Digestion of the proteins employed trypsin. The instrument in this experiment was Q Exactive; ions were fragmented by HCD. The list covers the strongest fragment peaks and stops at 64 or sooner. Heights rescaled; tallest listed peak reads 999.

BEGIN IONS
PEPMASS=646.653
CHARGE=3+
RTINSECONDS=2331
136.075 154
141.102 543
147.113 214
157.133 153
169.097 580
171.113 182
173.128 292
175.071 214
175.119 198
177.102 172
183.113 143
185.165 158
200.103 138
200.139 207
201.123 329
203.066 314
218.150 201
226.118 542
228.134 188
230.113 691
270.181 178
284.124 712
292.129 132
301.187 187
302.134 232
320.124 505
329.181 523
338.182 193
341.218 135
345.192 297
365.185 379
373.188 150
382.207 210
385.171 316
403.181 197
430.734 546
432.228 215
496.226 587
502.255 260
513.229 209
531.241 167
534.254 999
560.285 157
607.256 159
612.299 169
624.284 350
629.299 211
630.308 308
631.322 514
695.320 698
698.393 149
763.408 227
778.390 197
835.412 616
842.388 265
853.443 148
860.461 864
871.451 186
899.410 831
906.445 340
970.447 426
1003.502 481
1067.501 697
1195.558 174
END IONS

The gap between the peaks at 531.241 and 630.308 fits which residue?
The spacing of 99.067 matches valine (V), whose residue mass is 99.068.

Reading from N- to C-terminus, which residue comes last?
Lysine, K.

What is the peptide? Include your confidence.
DSVTQVLGAPAGFAQMM[+15.9949]AK (confidence 0.95)

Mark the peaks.
  534.254 y(10)++
  899.410 y(8)+
  284.124 b(3)-H2O+
  695.320 y(6)+
  1067.501 y(10)+
  230.113 internal TQ
  835.412 y(8)-CH4SO+
  496.226 y(4)+
  169.097 internal AP
  141.102 internal AP-CO
  226.118 internal GAP
  329.181 internal VTQ
  631.322 y(6)-CH4SO+
  1003.502 y(10)-CH4SO+
  970.447 y(9)+
  365.185 y(3)+
  624.284 y(5)+
  906.445 y(9)-CH4SO+
  201.123 y(2)-NH3+
  385.171 b(4)-H2O+
  203.066 b(2)+
  630.308 b(6)+
  842.388 y(7)+
  502.255 y(10)-CH4SO++
  302.134 b(3)+
  432.228 y(4)-CH4SO+
  175.071 a(2)+
  147.113 y(1)+
  513.229 b(5)-H2O+
  200.139 y(2)-H2O+
  218.150 y(2)+
  403.181 b(4)+
  778.390 y(7)-CH4SO+
  228.134 internal QV
  301.187 y(3)-CH4SO+
  871.451 b(9)+
  171.113 internal LG
  270.181 internal VLG
  1195.558 y(12)+
  612.299 b(6)-H2O+
  531.241 b(5)+
  607.256 y(5)-NH3+
  560.285 y(5)-CH4SO+
  373.188 internal PAGF
  853.443 b(9)-H2O+
  200.103 internal AQ
  341.218 internal QVL

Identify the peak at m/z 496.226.
The ion y(4)+ gives the peak at m/z 496.226; it corresponds to the last 4 residues (MMAK), charge 1+.

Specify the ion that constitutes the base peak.
m/z 534.254: y(10)++, the last 10 residues (PAGFAQMMAK), charge 2+.

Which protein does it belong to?
5,10-methenyltetrahydromethanopterin hydrogenase (hmd, Q50758, Methanothermobacter thermautotrophicus), residues 271 to 289.

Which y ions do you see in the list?
y1, y2, y3, y4, y5, y6, y7, y8, y9, y10 and y12.